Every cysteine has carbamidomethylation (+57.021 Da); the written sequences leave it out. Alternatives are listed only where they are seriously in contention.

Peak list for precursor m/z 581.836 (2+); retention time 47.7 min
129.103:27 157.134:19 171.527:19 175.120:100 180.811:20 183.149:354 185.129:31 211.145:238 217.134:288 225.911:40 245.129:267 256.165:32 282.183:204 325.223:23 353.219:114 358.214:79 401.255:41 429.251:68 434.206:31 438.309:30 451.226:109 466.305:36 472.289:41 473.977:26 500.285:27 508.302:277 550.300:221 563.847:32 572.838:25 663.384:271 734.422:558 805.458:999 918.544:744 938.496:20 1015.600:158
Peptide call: FPLAALVFER, 99%
Modified residues: none
Formula: C57H87N13O13
Explained intensity: 93%
Backbone bonds with an ion: 7 of 9
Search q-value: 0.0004
Order not fixed by the main ion series: V7-E9
Peak annotations: 157.13 -> internal-LA-CO; 175.12 -> y1; 183.15 -> internal-PL-CO; 185.13 -> internal-LA; 211.15 -> internal-PL; 217.13 -> a2; 245.13 -> b2; 256.17 -> internal-LAA; 282.18 -> internal-PLA; 353.22 -> internal-PLAA; 358.21 -> b3; 401.26 -> a4; 429.25 -> b4; 434.21 -> y3-NH3; 466.31 -> internal-PLAAL; 500.29 -> b5; 508.30 -> y9 2+; 550.30 -> y4; 663.38 -> y5; 734.42 -> y6; 805.46 -> y7; 918.54 -> y8; 1015.60 -> y9

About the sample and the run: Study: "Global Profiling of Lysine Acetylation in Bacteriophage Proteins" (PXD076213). The digesting enzyme was trypsin. These are HCD spectra acquired on Q Exactive HF.